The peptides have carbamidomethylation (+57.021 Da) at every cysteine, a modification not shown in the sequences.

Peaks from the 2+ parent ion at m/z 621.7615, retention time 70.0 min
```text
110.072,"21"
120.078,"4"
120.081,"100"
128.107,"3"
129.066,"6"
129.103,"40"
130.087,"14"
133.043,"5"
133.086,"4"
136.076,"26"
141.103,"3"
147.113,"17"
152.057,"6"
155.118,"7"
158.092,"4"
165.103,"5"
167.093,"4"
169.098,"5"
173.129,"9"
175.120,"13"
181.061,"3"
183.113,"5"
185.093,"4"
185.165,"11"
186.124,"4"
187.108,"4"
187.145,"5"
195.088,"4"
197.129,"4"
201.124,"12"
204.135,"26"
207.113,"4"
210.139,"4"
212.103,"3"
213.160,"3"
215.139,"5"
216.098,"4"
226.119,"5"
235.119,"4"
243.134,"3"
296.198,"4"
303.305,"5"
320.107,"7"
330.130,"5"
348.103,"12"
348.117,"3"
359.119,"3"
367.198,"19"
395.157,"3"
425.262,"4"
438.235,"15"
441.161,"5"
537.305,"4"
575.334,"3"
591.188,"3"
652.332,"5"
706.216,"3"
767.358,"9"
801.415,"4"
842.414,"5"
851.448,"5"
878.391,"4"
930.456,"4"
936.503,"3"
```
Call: CGFQ(-17.03)DDVAYGK - weak
Precursor neutral mass: 1241.508 Da
Explained peaks: 120.08 imm F, 129.10 y1-H2O, 130.09 y1-NH3, 133.04 a1, 136.08 imm Y, 147.11 y1, 186.12 y2-H2O, 187.11 y2-NH3, 204.14 y2, 330.13 int DDV, 367.20 y3, 438.24 y4, 441.16 int Q(-17.03)DDV, 537.31 y5, 591.19 b5, 652.33 y6, 706.22 b6, 767.36 y7, 878.39 y8

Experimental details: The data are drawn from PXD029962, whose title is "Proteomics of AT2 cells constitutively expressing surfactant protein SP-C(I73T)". The biological material was derived from Mus musculus. The enzyme used for digestion was trypsin. Fragmentation: HCD; instrument: Q Exactive HF.